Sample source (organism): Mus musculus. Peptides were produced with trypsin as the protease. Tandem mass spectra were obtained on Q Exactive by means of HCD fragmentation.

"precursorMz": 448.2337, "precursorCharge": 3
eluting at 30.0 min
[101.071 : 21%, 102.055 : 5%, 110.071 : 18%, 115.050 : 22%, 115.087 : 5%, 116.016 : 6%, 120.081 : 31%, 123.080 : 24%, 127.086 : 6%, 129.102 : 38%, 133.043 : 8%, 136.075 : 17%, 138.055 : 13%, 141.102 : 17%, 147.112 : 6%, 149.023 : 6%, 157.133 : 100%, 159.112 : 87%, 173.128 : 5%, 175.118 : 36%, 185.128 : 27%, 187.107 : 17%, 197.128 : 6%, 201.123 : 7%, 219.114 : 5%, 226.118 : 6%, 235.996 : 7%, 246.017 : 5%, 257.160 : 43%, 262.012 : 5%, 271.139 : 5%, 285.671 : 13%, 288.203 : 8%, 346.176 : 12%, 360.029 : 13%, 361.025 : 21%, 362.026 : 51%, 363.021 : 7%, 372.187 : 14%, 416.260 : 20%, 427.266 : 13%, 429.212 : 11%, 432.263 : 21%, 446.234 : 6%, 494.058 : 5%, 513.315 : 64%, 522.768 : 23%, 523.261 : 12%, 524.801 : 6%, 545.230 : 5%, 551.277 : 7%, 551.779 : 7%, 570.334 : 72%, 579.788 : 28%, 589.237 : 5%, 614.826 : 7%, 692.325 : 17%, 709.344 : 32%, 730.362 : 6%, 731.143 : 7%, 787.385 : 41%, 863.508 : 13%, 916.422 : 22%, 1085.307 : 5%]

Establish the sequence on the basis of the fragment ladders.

Taking the precursor at m/z 448.2337 with its charge of 3+, we get a neutral mass of 1341.679 Da.

y ladder, read from the C-terminal end, beginning with water plus a proton (19.018):
y1 175.118: +156.100 = R
y2 288.203: +113.085 = L/I
y3 416.260: +128.057 = Q
y4 513.315: +97.055 = P
y5 570.334: +57.019 = G
y6 730.362: +160.028 = C(+57.02)
y7 787.385: +57.023 = G
y8 916.422: +129.037 = E
Delta (MH+ - last y): 426.26 = an unassigned stretch

b-ion series, N-terminus onward, starting at 1.007 (a proton):
b2 185.128: +184.121 = a gap, perhaps A + L/I
b? 427.266: +242.138 = a gap, perhaps E + L/I, or K + N

The steps fix {184.121}{242.138}EGC(+57.02)GPQLR, where a mass stands for residues that they leave open. L stands for leucine or isoleucine, which have the same mass.

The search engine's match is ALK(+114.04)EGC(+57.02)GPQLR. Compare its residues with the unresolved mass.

184.121: AL, 184.121 by calculation
242.138: K(+114.04), 242.138 by calculation
Total: 1341.682 Da calculated, 1341.679 Da from the precursor.

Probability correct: 0.99
Fragment assignments: {"101.071": "imm(Q)", "102.055": "imm(E)", "133.043": "imm(C(cam))", "157.133": "a2", "175.118": "y1", "185.128": "b2", "226.118": "int(PQ)", "257.160": "y4(2+)", "285.671": "y5(2+)", "288.203": "y2", "372.187": "int(K(+114.04)E)", "416.260": "y3", "427.266": "b3", "513.315": "y4", "570.334": "y5", "579.788": "y9(2+)", "589.237": "int(K(+114.04)EGC(+57.02))", "730.362": "y6", "787.385": "y7", "916.422": "y8"}